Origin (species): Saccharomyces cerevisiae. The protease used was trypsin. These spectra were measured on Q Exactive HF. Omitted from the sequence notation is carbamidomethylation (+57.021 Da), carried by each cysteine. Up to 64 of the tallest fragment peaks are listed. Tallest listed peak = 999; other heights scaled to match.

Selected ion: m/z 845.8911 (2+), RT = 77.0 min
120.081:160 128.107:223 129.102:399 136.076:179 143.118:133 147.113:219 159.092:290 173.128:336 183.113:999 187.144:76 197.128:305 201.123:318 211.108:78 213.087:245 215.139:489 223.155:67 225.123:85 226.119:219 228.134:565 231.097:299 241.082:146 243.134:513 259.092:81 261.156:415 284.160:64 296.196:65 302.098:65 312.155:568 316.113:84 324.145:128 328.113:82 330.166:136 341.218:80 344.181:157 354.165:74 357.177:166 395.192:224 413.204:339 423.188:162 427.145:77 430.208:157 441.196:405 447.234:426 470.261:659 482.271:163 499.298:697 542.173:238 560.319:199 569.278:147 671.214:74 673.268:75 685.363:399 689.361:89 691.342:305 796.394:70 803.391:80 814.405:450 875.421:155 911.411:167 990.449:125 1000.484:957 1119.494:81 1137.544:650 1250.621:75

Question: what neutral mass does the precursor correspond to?
With 1.00728 as the proton mass, (m/z − 1.00728) × 2 = 1689.768 Da.

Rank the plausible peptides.
VTELEEDADELWNK (near certain)

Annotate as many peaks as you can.
129.102,y1-H2O+
147.113,y1+
159.092,W immonium
173.128,a2+
183.113,b2-H2O+
201.123,b2+
261.156,y2+
302.098,internal DAD
312.155,b3-H2O+
316.113,internal EDA
330.166,b3+
344.181,internal TEL
430.208,y3-NH3+
447.234,y3+
560.319,y4+
689.361,y5+
875.421,y7+
990.449,y8+
1119.494,y9+